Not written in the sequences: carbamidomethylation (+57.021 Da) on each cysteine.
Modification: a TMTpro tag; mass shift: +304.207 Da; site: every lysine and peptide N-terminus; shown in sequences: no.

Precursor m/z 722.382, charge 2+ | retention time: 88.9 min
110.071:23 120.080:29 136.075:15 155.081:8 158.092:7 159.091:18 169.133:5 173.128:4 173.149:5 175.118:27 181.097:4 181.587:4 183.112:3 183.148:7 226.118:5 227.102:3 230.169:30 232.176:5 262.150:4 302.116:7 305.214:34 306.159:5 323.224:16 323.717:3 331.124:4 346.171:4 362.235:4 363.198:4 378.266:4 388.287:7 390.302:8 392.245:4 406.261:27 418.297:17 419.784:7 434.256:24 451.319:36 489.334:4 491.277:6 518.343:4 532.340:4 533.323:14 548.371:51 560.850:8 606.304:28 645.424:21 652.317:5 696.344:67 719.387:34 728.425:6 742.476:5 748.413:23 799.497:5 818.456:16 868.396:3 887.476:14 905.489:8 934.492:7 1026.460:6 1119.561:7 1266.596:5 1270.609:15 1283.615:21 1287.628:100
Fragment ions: y1+ = 175.118, y2+ = 262.150, y3+ = 363.198, y5+ = 696.344, y7+ = 868.396, y9+ = 1026.460, b1+ = 418.297, b2+ = 489.334, b5+ = 748.413, b6+ = 934.492, y1-NH3+ = 158.092, y3-NH3+ = 346.171, a1+ = 390.302, a3+ = 548.371, int(ASGD) = 331.124, imm(F) = 120.080, imm(W) = 159.091, tag ion = 305.214
Leading candidate: LASGDWFTSR [0.99]
Modifications: only the fixed ones; Calculated monoisotopic mass: 1442.7479 Da; Intensity explained: 35%; Bond coverage: 8 of 9; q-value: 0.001; Taxon: Mus musculus; Residues whose order the peaks leave open: G4-D5

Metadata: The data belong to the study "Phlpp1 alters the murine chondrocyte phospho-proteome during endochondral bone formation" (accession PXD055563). Taxonomy: Mus musculus. Recorded for this sample: material: chondrocytes; extract: total protein (unenriched); fraction: 12. Proteins were subjected to digestion with trypsin. The instrument used was Orbitrap Fusion Lumos.